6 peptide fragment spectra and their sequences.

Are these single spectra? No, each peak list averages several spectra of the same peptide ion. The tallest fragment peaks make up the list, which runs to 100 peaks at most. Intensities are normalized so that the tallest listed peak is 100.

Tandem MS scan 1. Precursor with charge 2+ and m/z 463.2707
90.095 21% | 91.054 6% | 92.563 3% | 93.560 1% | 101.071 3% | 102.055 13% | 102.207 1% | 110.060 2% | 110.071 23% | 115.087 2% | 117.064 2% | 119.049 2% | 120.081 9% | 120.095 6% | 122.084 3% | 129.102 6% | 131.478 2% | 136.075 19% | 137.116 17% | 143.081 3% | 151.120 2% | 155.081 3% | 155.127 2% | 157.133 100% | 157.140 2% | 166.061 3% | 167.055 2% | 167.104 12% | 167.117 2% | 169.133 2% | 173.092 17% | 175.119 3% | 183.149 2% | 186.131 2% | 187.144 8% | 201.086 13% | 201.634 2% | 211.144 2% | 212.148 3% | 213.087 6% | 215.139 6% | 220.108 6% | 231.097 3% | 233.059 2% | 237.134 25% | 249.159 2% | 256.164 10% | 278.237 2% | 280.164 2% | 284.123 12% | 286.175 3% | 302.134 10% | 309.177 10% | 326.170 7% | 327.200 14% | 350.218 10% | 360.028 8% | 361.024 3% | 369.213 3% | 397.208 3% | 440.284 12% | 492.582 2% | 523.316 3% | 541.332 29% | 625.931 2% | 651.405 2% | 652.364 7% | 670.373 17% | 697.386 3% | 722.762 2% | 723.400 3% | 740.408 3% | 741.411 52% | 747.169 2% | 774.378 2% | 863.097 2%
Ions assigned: 102.055 is immonium E | 115.087 is AA-CO internal | 143.081 is AA internal | 157.133 is a2 | 167.117 is b2-H2O | 173.092 is AE-CO internal | 187.144 is TL-CO internal | 201.086 is AE internal | 213.087 is ET-H2O internal | 215.139 is TL internal | 231.097 is ET internal | 256.164 is b3 | 284.123 is AET-H2O internal | 286.175 is TLA internal | 302.134 is AET internal | 327.200 is y3 | 440.284 is y4 | 523.316 is y5-H2O | 541.332 is y5 | 652.364 is b7-H2O | 670.373 is b7 | 723.400 is b8-H2O | 741.411 is b8
Proposed peptides: {"AIAETLAAR(+10)": "almost certain"}

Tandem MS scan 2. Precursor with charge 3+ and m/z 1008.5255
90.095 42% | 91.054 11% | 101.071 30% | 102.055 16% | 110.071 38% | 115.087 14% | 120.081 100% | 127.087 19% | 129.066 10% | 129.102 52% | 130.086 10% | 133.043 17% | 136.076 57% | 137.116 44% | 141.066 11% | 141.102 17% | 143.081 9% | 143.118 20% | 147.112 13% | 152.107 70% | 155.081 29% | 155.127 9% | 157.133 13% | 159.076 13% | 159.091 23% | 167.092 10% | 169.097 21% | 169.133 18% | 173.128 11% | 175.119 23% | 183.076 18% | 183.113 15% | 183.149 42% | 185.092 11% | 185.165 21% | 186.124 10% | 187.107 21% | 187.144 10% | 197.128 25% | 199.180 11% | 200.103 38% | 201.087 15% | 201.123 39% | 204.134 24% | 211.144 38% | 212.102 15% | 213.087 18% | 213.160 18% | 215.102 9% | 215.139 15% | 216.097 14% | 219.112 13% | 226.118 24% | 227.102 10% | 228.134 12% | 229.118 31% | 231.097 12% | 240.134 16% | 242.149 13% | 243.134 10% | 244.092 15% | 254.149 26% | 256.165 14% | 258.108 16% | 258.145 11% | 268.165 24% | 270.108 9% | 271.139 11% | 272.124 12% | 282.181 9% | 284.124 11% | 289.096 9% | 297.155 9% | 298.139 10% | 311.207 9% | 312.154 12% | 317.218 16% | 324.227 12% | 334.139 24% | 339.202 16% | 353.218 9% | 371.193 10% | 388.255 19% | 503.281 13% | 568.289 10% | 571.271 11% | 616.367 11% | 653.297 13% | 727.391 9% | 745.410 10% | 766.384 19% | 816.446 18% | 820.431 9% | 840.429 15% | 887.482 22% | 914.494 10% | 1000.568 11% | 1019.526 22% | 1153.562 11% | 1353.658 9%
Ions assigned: 101.071 is immonium Q | 102.055 is immonium E | 110.071 is immonium H | 120.081 is immonium F | 129.102 is y1-H2O | 130.086 is y1-NH3 | 133.043 is immonium C(cam) | 147.112 is y1 | 183.076 is b2-NH3 | 186.124 is y2-H2O | 187.107 is y2-NH3 | 200.103 is b2 | 204.134 is y2 | 226.118 is AGP internal | 228.134 is GIG internal | 242.149 is ALG internal | 256.165 is LAA internal | 268.165 is GPL internal | 271.139 is b3 | 272.124 is AAE internal | 289.096 is C(cam)AG internal | 317.218 is y3 | 324.227 is PLL internal | 334.139 is FAD internal | 339.202 is AGPL internal | 388.255 is y4 | 503.281 is y5 | 616.367 is y6 | 653.297 is b7 | 727.391 is y7-H2O | 745.410 is y7 | 766.384 is b8 | 816.446 is y8 | 887.482 is y9 | 1000.568 is y10
Proposed peptides: {"AQASTHGIGK(pam)FADVAC(cam)AGPLLAAELDALGK": "highly likely"}

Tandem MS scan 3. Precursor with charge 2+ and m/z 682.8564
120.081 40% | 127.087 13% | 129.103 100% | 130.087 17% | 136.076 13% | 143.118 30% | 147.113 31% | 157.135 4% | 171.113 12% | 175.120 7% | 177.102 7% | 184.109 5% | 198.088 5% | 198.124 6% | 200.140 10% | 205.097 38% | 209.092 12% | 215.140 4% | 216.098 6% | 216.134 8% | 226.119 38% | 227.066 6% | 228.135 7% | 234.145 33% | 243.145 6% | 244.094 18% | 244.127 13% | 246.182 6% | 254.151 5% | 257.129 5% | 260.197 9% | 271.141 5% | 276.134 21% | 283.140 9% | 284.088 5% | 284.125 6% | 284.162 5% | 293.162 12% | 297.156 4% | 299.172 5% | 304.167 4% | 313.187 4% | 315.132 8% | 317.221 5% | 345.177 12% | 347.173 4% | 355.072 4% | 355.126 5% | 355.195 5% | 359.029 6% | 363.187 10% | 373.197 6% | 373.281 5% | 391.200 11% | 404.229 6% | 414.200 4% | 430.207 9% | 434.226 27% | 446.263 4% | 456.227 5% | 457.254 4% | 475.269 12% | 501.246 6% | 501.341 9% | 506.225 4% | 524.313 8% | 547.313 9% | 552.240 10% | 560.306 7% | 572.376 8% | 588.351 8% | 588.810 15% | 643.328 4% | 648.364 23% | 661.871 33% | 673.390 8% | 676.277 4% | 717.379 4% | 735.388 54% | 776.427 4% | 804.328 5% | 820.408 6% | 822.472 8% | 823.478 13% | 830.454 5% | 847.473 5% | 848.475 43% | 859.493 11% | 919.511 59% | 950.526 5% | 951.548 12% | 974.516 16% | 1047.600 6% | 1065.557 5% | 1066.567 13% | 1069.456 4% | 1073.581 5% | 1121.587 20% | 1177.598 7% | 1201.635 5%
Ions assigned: 120.081 is immonium F | 129.103 is y1-H2O | 130.087 is y1-NH3 | 147.113 is y1 | 216.134 is a2 | 226.119 is b2-H2O | 244.127 is b2 | 246.182 is y2 | 315.132 is NEA internal | 317.221 is y3 | 391.200 is b3 | 414.200 is NEAV internal | 446.263 is y4 | 506.225 is b4 | 560.306 is y5 | 673.390 is y6 | 859.493 is y8 | 974.516 is y9 | 1121.587 is y10
Proposed peptides: {"DKFDSVLNEAVK": "almost certain"}

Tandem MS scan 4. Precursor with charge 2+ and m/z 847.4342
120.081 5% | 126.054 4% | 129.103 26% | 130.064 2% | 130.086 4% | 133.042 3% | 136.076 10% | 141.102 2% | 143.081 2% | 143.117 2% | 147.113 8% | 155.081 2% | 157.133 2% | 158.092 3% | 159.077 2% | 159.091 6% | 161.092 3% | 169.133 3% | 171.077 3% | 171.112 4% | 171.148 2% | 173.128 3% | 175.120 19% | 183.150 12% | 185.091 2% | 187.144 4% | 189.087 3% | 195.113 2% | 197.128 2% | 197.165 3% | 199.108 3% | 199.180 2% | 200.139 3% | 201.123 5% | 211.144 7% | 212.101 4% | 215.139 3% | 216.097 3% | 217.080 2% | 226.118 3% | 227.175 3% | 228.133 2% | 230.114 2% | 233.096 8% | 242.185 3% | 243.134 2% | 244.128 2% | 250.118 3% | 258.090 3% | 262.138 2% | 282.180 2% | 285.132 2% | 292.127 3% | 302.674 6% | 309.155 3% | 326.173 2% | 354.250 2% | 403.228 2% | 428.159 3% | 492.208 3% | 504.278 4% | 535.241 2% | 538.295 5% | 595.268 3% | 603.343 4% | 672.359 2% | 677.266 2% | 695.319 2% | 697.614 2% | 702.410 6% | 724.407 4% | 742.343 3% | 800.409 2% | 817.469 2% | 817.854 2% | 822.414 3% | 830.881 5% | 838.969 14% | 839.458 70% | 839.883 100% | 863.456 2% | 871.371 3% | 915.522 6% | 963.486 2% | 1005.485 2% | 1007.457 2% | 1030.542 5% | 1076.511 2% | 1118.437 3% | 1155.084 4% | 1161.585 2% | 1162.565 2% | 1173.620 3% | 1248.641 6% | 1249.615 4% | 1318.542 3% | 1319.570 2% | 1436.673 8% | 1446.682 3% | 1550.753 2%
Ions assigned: 158.092 is y1-NH3 | 175.120 is y1 | 242.185 is b2 | 282.180 is b3-NH3 | 403.228 is y3 | 504.278 is y4 | 603.343 is y5 | 702.410 is y6 | 915.522 is y8 | 1030.542 is y9 | 1161.585 is y10
Proposed peptides: {"KLGM(ox)SMDNVVVTLDR": "highly likely"}

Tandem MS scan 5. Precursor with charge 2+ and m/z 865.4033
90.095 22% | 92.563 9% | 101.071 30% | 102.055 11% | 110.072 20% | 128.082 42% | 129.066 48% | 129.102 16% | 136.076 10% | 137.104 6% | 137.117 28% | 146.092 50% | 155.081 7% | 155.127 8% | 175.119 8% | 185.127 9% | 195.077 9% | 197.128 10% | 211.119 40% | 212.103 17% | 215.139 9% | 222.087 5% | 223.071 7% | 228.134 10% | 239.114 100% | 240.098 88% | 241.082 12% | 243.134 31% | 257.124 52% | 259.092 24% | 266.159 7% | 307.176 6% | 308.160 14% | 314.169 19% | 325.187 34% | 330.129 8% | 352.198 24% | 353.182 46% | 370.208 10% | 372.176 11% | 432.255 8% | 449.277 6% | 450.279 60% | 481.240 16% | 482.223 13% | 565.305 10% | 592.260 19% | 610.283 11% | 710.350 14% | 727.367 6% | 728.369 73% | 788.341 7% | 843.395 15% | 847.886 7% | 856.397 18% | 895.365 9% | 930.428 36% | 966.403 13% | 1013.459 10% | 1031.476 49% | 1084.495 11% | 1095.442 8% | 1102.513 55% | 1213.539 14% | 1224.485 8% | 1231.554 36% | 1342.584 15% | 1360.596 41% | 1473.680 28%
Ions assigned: 101.071 is a1 | 102.055 is immonium E | 136.076 is immonium Y | 137.117 is y1-H2O | 155.127 is y1 | 215.139 is IE-CO internal | 239.114 is b2-H2O | 240.098 is b2-NH3 | 241.082 is EE-H2O internal | 243.134 is IE internal | 257.124 is b2 | 259.092 is EE internal | 266.159 is y2-H2O | 330.129 is EEA internal | 352.198 is b3-H2O | 353.182 is b3-NH3 | 370.208 is b3 | 372.176 is IEE internal | 450.279 is y3 | 481.240 is b4-H2O | 482.223 is b4-NH3 | 565.305 is y4 | 610.283 is b5-H2O | 728.369 is y5 | 788.341 is b13 2+ | 843.395 is y6 | 856.397 is precursor-H2O 2+ | 930.428 is y7 | 1013.459 is y8-H2O | 1031.476 is y8 | 1084.495 is y9-H2O | 1102.513 is y9 | 1213.539 is y10-H2O | 1231.554 is y10 | 1342.584 is y11-H2O | 1360.596 is y11 | 1473.680 is y12
Proposed peptides: {"QQIEEATSDYDR(+10)EK(+8)": "almost certain"}

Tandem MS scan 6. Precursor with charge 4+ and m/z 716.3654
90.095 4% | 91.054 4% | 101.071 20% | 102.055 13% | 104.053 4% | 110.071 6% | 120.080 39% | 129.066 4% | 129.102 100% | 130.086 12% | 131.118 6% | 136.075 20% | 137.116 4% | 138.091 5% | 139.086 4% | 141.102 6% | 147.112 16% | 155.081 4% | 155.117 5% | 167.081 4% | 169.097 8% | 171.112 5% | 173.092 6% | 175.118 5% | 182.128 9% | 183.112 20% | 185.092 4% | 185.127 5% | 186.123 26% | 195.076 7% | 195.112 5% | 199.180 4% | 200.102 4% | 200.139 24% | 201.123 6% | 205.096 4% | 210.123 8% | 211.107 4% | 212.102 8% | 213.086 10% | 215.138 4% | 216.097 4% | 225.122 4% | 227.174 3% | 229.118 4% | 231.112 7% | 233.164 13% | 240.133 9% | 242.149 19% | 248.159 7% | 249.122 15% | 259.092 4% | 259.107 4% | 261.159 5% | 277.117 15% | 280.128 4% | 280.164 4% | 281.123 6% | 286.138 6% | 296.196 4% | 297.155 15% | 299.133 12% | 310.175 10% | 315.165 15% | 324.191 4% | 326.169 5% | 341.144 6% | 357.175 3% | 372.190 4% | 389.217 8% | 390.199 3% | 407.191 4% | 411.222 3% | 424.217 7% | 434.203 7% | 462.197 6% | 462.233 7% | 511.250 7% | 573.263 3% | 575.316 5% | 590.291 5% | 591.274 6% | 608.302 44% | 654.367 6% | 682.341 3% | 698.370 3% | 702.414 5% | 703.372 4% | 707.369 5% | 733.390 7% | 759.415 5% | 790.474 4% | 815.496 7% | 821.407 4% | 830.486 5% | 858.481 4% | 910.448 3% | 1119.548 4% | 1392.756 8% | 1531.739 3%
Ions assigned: 101.071 is immonium Q | 102.055 is a1 | 120.080 is immonium F | 129.102 is y1-H2O | 130.086 is y1-NH3 | 136.075 is immonium Y | 147.112 is y1 | 249.122 is a2 | 259.107 is b2-H2O | 277.117 is b2 | 281.123 is PSN-H2O internal | 299.133 is PSN internal | 310.175 is y2 | 372.190 is b3-H2O | 389.217 is FIQ internal | 390.199 is b3 | 407.191 is y3-NH3 | 424.217 is y3 | 462.197 is PSNY internal | 511.250 is y4 | 590.291 is y5-H2O | 591.274 is y5-NH3 | 608.302 is y5 | 707.369 is y6 | 733.390 is y12 2+ | 821.407 is y7 | 1119.548 is b19-NH3 2+
Proposed peptides: {"EFIQVAEEAEK(+8)DFRDLLNVPSNYK": "highly likely"}

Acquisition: The sample comes from Escherichia coli. The technique used to fragment the peptides was HCD.